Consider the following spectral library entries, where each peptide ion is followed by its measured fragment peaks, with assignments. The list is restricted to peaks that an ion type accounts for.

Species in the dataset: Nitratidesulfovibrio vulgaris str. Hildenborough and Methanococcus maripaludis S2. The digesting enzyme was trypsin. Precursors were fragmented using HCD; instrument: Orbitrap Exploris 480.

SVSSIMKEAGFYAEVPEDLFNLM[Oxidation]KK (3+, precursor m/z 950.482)
m/z=102.056; height=7; ion=imm(E)
m/z=120.081; height=15; ion=imm(F)
m/z=129.103; height=22; ion=y1-18
m/z=136.076; height=43; ion=imm(Y)
m/z=159.113; height=19; ion=a2
m/z=187.108; height=17; ion=b2
m/z=201.088; height=6; ion=int. EA
m/z=201.124; height=8; ion=int. SI
m/z=227.103; height=7; ion=int. PE
m/z=342.131; height=7; ion=int. PED
m/z=364.151; height=8; ion=int. YAE
m/z=456.248; height=10; ion=b5-18
m/z=569.283; height=11; ion=b11(2+)
m/z=593.829; height=11; ion=y10-64(2+)
m/z=625.828; height=69; ion=y10(2+)
m/z=649.365; height=6; ion=y5
m/z=650.818; height=12; ion=b12(2+)
m/z=675.359; height=12; ion=y11(2+)
m/z=686.335; height=12; ion=b13(2+)
m/z=796.441; height=9; ion=y6
m/z=862.436; height=7; ion=b8
m/z=933.474; height=11; ion=b9
m/z=990.489; height=9; ion=b10
m/z=1024.542; height=8; ion=y8
m/z=1137.564; height=31; ion=b11
m/z=1153.598; height=10; ion=y9
m/z=1186.648; height=40; ion=y10-64
m/z=1188.598; height=9; ion=y20(2+)
m/z=1250.650; height=100; ion=y10
m/z=1300.624; height=10; ion=b12
m/z=1349.721; height=8; ion=y11
m/z=1371.672; height=6; ion=b13
m/z=1500.718; height=13; ion=b14
m/z=1599.780; height=7; ion=b15
Confidence: near certain, 99%

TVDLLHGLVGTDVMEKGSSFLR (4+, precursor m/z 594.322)
m/z=102.055; height=5; ion=imm(E)
m/z=104.053; height=7; ion=imm(M)
m/z=110.072; height=16; ion=imm(H)
m/z=173.129; height=100; ion=a2
m/z=175.119; height=6; ion=y1
m/z=201.124; height=22; ion=b2
m/z=229.120; height=8; ion=int. DL
m/z=397.730; height=7; ion=y7(2+)
m/z=479.263; height=8; ion=int. DLLH
m/z=527.775; height=8; ion=y9(2+)
m/z=577.308; height=12; ion=y10(2+)
m/z=609.339; height=6; ion=y5
m/z=611.652; height=28; ion=y17(3+)
m/z=666.360; height=36; ion=y6
m/z=687.045; height=5; ion=y19(3+)
m/z=713.857; height=19; ion=y13(2+)
m/z=725.384; height=57; ion=y20(3+)
m/z=758.413; height=9; ion=y21(3+)
m/z=763.392; height=16; ion=y14(2+)
m/z=794.456; height=16; ion=y7
m/z=819.929; height=7; ion=y15(2+)
m/z=848.445; height=31; ion=y16(2+)
m/z=916.975; height=20; ion=y17(2+)
m/z=923.498; height=15; ion=y8
m/z=1021.537; height=12; ion=y19-17(2+)
m/z=1054.534; height=11; ion=y9
Confidence: near certain, 99%

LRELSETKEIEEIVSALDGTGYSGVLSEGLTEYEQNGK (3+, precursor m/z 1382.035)
m/z=318.178; height=37; ion=y3
m/z=446.237; height=40; ion=y4
m/z=575.280; height=42; ion=y5
m/z=728.396; height=37; ion=b6
m/z=729.386; height=42; ion=b12(2+)
m/z=738.343; height=54; ion=y6
m/z=785.922; height=40; ion=b13(2+)
m/z=786.424; height=44; ion=b13(2+)+i
m/z=829.444; height=35; ion=b7
m/z=835.457; height=48; ion=b14(2+)
m/z=867.387; height=31; ion=y7
m/z=878.973; height=23; ion=b15(2+)
m/z=905.984; height=19; ion=b16-17(2+)
m/z=914.492; height=40; ion=b16(2+)
m/z=957.540; height=31; ion=b8
m/z=968.435; height=55; ion=y8
m/z=971.032; height=20; ion=b17(2+)
m/z=1028.550; height=100; ion=b18(2+)
m/z=1086.583; height=27; ion=b9
m/z=1107.583; height=22; ion=b20(2+)
m/z=1138.542; height=57; ion=y10
m/z=1199.665; height=22; ion=b10
m/z=1217.624; height=21; ion=b22(2+)
m/z=1218.122; height=36; ion=b22(2+)+i
m/z=1267.584; height=29; ion=y11
m/z=1339.194; height=32; ion=b25(2+)
m/z=1339.689; height=62; ion=b25(2+)+i
m/z=1354.620; height=73; ion=y12
m/z=1376.344; height=59; ion=parent-17(3+)
m/z=1395.738; height=25; ion=b26(2+)
m/z=1396.233; height=58; ion=b26(2+)+i
m/z=1467.705; height=52; ion=y13
m/z=1623.803; height=21; ion=y15
m/z=1710.832; height=20; ion=y16
Confidence: very likely, 90%

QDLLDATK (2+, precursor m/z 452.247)
m/z=101.071; height=19; ion=a1
m/z=129.103; height=28; ion=y1-18
m/z=130.087; height=17; ion=y1-17
m/z=147.113; height=32; ion=y1
m/z=226.083; height=11; ion=b2-18
m/z=227.067; height=10; ion=b2-17
m/z=244.092; height=9; ion=b2
m/z=248.161; height=25; ion=y2
m/z=319.199; height=36; ion=y3
m/z=340.150; height=9; ion=b3-17
m/z=434.227; height=96; ion=y4
m/z=443.240; height=100; ion=parent-18(2+)
m/z=547.310; height=66; ion=y5
m/z=567.277; height=24; ion=b5-18
m/z=638.311; height=12; ion=b6-18
m/z=660.395; height=33; ion=y6
m/z=775.423; height=17; ion=y7
Confidence: near certain, 99%